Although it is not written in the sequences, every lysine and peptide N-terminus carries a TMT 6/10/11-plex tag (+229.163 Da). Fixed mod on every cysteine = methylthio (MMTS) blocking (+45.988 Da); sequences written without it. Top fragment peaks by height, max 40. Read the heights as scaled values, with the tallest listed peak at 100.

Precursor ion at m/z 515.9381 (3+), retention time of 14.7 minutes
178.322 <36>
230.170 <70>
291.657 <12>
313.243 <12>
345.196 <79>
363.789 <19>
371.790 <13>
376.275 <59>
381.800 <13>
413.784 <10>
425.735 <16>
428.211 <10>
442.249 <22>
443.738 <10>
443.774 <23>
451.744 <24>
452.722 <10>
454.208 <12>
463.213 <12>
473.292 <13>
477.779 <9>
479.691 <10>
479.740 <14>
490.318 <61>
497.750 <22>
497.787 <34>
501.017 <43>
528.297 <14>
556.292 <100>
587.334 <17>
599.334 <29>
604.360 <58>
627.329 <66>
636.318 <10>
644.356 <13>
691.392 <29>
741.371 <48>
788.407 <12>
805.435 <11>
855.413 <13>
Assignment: DPNANNSNNK, 99%
PTMs: only the fixed ones
Chemical formula: C57[13C]8H106N18[15N]2O23
Mass error: -1.6 ppm
Matched intensity: 64%
Bonds covered: 9 of 9
Precursor neutral mass: 1544.792 Da
Order not shown by the fragments: none
Fragment assignments: {"cleaved tag": 230.170, "b1+": 345.196, "y1+": 376.275, "b2+": 442.249, "y2-NH3+": 473.292, "y2+": 490.318, "a3+": 528.297, "b3+": 556.292, "y3-NH3+": 587.334, "a4+": 599.334, "y3+": 604.360, "b4+": 627.329, "y4+": 691.392, "b5+": 741.371, "y5-NH3+": 788.407, "y5+": 805.435, "b6+": 855.413}

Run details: Sample from Mus musculus. Sample details: strain: C57BL/6J; material: quadriceps muscle; extract: TiO2 phosphopeptide enrichment (acetyl-lysine flow-through); sex: female; mixed groups: young, aged, aged + Corylin, pooled reference. Digestion of the proteins employed trypsin. The mass spectrometer was Orbitrap Fusion Lumos.